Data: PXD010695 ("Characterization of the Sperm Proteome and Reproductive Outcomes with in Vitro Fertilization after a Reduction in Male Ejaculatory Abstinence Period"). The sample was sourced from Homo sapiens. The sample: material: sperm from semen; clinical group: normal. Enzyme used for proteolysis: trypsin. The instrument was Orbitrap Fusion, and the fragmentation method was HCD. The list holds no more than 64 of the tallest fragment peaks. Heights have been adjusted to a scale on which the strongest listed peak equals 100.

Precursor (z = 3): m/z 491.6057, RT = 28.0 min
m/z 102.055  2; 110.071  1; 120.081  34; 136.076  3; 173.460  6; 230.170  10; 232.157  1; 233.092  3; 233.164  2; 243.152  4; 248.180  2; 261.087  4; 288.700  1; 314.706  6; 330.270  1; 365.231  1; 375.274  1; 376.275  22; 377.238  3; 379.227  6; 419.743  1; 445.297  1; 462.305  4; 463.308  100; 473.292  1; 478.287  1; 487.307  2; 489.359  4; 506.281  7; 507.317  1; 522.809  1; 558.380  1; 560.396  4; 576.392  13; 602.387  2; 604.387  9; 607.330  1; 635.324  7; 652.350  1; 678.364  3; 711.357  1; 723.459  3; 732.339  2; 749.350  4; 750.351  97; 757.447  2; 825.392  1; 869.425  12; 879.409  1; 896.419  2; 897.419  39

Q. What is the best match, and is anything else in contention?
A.
* (+229.16)-FEEDFISK(+229.16), 0.99

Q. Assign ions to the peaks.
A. {"y1": 376.28, "y2": 463.31, "y2 2+": 232.16, "y3": 576.39, "y3 2+": 288.70, "y4": 723.46, "y5 2+": 419.74, "b1": 377.24, "b2": 506.28, "b3": 635.32, "b4": 750.35, "b5": 897.42, "y2-H2O": 445.30, "y3-H2O": 558.38, "b4-H2O": 732.34, "b5-H2O": 879.41, "a2": 478.29, "a3": 607.33, "a5": 869.43, "immonium E": 102.06, "immonium F": 120.08, "whole tag": 230.17}

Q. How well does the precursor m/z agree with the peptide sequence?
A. That is an error of -0.8 ppm, since the calculated m/z is 491.6061.

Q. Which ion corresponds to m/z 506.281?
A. m/z 506.281: b2, the first 2 residues (FE), charge 1+.

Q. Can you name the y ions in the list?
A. y1, y2, y3, y4 and y5.